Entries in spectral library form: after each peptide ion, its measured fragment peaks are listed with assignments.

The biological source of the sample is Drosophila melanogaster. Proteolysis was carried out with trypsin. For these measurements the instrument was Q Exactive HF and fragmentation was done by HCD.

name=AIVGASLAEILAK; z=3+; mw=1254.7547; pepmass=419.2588
Peak	Product m/z	Int.	ion
1	102.056	14.32	immonium E
2	129.102	16.38	y1-H2O
3	130.087	13.28	y1-NH3
4	147.113	23.80	y1
5	149.024	16.25
6	157.097	22.29	VG internal
7	157.134	100.00	a2
8	164.718	7.64
9	173.093	8.17	AE-CO internal
10	173.129	12.93
11	183.114	7.55
12	185.128	40.89	b2
13	201.088	18.31	AE internal
14	216.097	10.09	GAS internal
15	217.114	20.75
16	218.150	42.29	y2
17	227.172	7.56
18	228.135	7.93	VGA internal
19	243.135	8.46	EI internal
20	297.156	22.47
21	299.170	8.07
22	303.478	32.76
23	311.172	7.24
24	314.173	27.25	LAE internal
25	315.171	10.61
26	331.234	42.21	y3
27	385.207	7.36
28	400.214	9.82
29	410.241	15.55
30	412.257	9.69	b5
31	427.257	10.43	LAEI internal
32	444.319	48.10	y4
33	481.277	12.10	b6-H2O
34	499.292	10.97	b6
35	555.352	11.44	y5-H2O
36	573.361	40.82	y5
37	644.399	84.47	y6
38	844.514	14.11	y8
39	972.576	18.08	y10
40	1151.504	7.48
Certainty: very strong, 99%

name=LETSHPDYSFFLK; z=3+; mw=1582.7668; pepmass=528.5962
Peak	Product m/z	Int.	ion
1	110.072	38.92	immonium H
2	120.081	40.14	immonium F
3	123.728	6.18
4	129.103	11.55	y1-H2O
5	130.087	14.75	y1-NH3
6	147.113	27.12	y1
7	164.732	6.46
8	215.139	37.84	a2
9	217.134	8.18
10	225.100	12.81	SH internal
11	243.136	19.46	b2
12	260.198	19.35	y2
13	297.359	7.40
14	303.465	31.23
15	303.507	14.98
16	308.134	14.48	TSH-H2O internal
17	326.146	8.69	TSH internal
18	399.889	6.67
19	407.269	7.90	y3
20	455.191	10.36	ETSH internal
21	501.316	7.73
22	508.762	10.41	y8^2+
23	568.287	8.77	y9-H2O^2+
24	577.295	10.79	y9^2+
25	641.370	8.10	y5
26	671.327	16.72	y11^2+
27	726.844	16.16	y12-H2O^2+
28	735.846	12.08	y12^2+
29	757.326	8.27	PDYSFF internal
30	804.429	11.22	y6
31	810.410	14.64
32	917.375	8.58
33	919.452	12.59	y7
34	957.474	16.65
35	1016.508	100.00	y8
36	1064.442	12.74
37	1082.452	14.14
38	1211.487	9.58
39	1212.517	7.74
40	1358.984	9.34
Certainty: very strong, 99%